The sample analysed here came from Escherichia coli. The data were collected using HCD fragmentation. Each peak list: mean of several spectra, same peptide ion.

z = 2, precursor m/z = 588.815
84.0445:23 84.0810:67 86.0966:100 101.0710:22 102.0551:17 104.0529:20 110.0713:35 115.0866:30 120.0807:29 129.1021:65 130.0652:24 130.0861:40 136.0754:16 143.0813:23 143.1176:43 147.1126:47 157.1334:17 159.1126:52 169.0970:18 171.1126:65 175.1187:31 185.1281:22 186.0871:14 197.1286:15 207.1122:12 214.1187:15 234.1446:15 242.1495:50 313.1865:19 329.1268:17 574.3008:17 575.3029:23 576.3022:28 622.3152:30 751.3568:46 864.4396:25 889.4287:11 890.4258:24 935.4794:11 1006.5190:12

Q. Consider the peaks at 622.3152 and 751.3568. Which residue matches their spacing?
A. Observed difference: 129.0416. Matching residue: glutamate (E). Residue mass: 129.0426.

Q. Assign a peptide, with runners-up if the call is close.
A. VAAAIESSSVSR
Probability correct: 99%

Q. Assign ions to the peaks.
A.
86.10,imm(L/I)
171.11,b2
242.15,b3
751.36,y7
143.12,a2
175.12,y1
622.32,y6
864.44,y8
84.04,imm(E-H2O)
313.19,b4
102.06,imm(E)
214.12,int AAA
1006.52,y10
935.48,y9

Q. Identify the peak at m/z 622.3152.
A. At m/z 622.3152: y6, corresponding to the last 6 residues (SSSVSR), charge 1+.

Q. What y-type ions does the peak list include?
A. y1, y6, y7, y8, y9 and y10.